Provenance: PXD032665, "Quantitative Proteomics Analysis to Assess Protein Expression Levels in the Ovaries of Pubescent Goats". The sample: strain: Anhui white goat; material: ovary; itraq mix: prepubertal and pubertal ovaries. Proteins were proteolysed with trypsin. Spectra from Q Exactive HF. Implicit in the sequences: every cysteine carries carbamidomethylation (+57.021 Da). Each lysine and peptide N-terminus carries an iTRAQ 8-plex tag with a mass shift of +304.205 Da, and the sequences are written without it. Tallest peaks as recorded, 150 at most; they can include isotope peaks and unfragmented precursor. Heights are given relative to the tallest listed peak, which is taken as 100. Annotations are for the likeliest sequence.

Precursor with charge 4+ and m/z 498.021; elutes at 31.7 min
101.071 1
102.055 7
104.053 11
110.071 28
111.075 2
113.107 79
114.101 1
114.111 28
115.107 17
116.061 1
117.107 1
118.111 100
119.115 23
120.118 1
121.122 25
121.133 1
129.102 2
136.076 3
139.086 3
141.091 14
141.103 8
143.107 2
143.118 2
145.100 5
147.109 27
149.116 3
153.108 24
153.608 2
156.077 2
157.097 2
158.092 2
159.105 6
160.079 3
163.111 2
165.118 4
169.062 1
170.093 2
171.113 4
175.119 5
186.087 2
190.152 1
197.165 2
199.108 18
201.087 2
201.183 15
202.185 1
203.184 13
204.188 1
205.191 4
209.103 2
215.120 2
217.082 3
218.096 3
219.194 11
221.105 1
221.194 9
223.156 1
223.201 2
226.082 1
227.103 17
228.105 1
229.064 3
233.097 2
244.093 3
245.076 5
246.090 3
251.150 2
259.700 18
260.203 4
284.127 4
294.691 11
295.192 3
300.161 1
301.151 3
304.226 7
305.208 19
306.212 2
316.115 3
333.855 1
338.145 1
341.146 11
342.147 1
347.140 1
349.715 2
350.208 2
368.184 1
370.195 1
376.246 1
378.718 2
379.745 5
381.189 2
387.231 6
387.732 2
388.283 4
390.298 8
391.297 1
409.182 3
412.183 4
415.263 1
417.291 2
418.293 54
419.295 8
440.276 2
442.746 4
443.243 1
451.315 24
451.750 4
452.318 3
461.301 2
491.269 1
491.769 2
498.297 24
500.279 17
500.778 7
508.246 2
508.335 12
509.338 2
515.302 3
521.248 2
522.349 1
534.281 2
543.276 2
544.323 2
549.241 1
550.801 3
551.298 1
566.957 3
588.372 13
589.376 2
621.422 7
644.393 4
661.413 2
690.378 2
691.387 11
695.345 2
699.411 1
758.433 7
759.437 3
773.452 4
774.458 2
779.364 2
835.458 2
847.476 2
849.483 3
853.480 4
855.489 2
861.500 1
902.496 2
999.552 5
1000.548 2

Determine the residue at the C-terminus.
Lysine, symbol K.

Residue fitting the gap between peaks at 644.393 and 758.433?
Taking the difference yields 114.040, in agreement with asparagine (N), residue mass 114.043.

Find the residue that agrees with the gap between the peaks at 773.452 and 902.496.
Subtraction gives 129.044, which matches the residue mass of glutamate (E) (129.043).

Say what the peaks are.
101.071 = imm(Q) | 102.055 = imm(E) | 104.053 = imm(M) | 110.071 = imm(H) | 111.075 = imm(H) iso1 | 113.107 = tag reporter | 114.111 = tag reporter | 115.107 = tag reporter | 117.107 = tag reporter | 118.111 = tag reporter | 119.115 = tag reporter | 120.118 = tag reporter | 121.122 = tag reporter | 294.691 = y2++ | 295.192 = y2++ iso1 | 333.855 = y6+++ | 341.146 = internal PEN | 342.147 = internal PEN iso1 | 347.140 = internal NMT | 350.208 = y3-NH3++ | 378.718 = y4-NH3++ | 387.231 = y4++ | 387.732 = y4++ iso1 | 390.298 = a1 | 412.183 = internal PEGQ | 418.293 = b1 | 419.295 = b1 iso1 | 442.746 = y5-H2O++ | 443.243 = y5-H2O++ iso1 | 451.315 = y1 | 451.750 = y5++ | 452.318 = y1 iso1 | 491.269 = y6-H2O++ | 491.769 = y6-NH3++ | 500.279 = y6++ | 500.778 = y6++ iso1 | 549.241 = internal PEGQH | 550.801 = y7++ | 551.298 = y7++ iso1 | 588.372 = y2 | 589.376 = y2 iso1 | 644.393 = b3 | 699.411 = y3-NH3 | 758.433 = b4 | 759.437 = b4 iso1 | 773.452 = y4 | 774.458 = y4 iso1 | 902.496 = y5 | 999.552 = y6 | 1000.548 = y6 iso1

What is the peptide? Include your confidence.
LPENMTPEGQHK
ID confidence: almost certain, 99%
Competing matches: -

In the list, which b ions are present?
b1, b3 and b4.